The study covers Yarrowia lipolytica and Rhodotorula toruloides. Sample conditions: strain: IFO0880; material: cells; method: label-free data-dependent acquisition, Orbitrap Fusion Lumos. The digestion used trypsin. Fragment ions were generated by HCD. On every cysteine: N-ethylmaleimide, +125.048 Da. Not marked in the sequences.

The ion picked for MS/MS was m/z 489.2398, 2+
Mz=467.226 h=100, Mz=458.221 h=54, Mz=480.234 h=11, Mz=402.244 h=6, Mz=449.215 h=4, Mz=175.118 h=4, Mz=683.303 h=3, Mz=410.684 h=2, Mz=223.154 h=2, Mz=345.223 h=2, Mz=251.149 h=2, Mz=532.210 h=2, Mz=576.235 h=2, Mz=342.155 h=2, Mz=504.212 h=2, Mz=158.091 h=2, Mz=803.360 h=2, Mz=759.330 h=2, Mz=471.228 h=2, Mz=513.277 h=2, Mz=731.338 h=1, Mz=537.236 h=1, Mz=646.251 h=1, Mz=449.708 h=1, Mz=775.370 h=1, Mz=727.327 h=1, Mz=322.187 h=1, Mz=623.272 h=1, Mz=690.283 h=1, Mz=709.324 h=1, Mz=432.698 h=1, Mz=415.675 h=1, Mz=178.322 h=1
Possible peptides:
1. IHATEGGIR plus an aluminium ion in place of three protons (+23.958 Da), site not determined (90%)
Fragment matches: 158.091 y1-NH3; 175.118 y1; 223.154 a2; 251.149 b2; 322.187 b3; 345.223 y3; 402.244 y4; 432.698 y8^2+; 480.234 precursor-H2O^2+; 537.236 y5-H2O; 576.235 b5; 690.283 b7; 709.324 y7-H2O; 727.327 y7; 775.370 a8; 803.360 b8